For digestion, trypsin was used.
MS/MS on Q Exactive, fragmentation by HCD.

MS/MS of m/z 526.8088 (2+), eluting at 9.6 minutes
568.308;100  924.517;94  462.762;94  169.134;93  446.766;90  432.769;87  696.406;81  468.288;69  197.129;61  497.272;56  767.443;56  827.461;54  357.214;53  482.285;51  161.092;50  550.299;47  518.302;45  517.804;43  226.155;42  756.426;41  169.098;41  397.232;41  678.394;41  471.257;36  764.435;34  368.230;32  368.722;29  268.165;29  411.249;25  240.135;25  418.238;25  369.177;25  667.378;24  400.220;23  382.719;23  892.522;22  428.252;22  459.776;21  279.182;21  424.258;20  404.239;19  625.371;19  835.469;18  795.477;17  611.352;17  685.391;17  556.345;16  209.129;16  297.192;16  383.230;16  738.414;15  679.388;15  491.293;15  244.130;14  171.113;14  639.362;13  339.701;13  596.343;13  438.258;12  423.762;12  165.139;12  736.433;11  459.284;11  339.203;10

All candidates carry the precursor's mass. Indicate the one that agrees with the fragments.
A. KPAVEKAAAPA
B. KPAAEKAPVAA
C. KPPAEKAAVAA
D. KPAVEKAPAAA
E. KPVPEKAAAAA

Result: B, KPAAEKAPVAA. b and y ion matches: 9 for A, 19 for B, 9 for C, 12 for D and 9 for E.

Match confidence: 99%
Peaks accounted for: 568.308 -> internal PAAEKA, 924.517 -> y10, 462.762 -> y10^2, 169.134 -> internal PV-CO, 446.766 -> b9^2, 696.406 -> b7, 197.129 -> internal PV, 497.272 -> b5, 827.461 -> y9, 357.214 -> y4, 482.285 -> b10^2, 161.092 -> y2, 518.302 -> precursor-H2O^2 iso1, 517.804 -> precursor-H2O^2, 226.155 -> b2, 756.426 -> y8, 169.098 -> internal PA, 397.232 -> b8^2, 678.394 -> b7-H2O, 368.230 -> b4, 268.165 -> internal APV, 240.135 -> b5-H2O^2, 369.177 -> internal PAAE, 667.378 -> y7-H2O, 400.220 -> internal AAEK, 892.522 -> b9, 428.252 -> y5, 279.182 -> b3-H2O, 625.371 -> b6, 685.391 -> y7, 556.345 -> y6, 209.129 -> b2-NH3, 297.192 -> b3, 738.414 -> y8-H2O, 171.113 -> internal VA, 339.701 -> b7-H2O^2, 438.258 -> b9-NH3^2, 339.203 -> y4-H2O